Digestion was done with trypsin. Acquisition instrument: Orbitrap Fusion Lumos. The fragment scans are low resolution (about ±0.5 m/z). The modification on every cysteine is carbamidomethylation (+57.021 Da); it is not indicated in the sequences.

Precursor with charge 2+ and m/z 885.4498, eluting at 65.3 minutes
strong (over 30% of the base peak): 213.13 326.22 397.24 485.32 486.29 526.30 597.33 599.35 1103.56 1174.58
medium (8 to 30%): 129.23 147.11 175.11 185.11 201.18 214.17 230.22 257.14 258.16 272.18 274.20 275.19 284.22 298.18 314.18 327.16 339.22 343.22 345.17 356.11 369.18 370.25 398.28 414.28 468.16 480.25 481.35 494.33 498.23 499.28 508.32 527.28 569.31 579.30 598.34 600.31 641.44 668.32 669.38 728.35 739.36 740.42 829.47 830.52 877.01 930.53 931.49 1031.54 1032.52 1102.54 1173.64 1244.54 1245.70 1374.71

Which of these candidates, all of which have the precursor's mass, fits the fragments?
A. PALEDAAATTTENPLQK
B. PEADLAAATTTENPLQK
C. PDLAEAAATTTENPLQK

It's C: PDLAEAAATTTENPLQK.

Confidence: almost certain, 99%
Annotated peaks: 147.11 y(1); 185.11 a(2); 213.13 b(2); 257.14 y(2)-H2O; 258.16 y(2)-NH3; 275.19 y(2); 298.18 a(3); 326.22 b(3); 369.18 a(4); 397.24 b(4); 485.32 y(4); 498.23 a(5); 508.32 b(5)-H2O; 526.30 b(5); 527.28 b(5) iso1; 569.31 a(6); 579.30 b(6)-H2O; 597.33 b(6); 599.35 y(5); 668.32 b(7); 728.35 y(6); 739.36 b(8); 829.47 y(7); 930.53 y(8); 1031.54 y(9); 1102.54 y(10); 1173.64 y(11); 1244.54 y(12)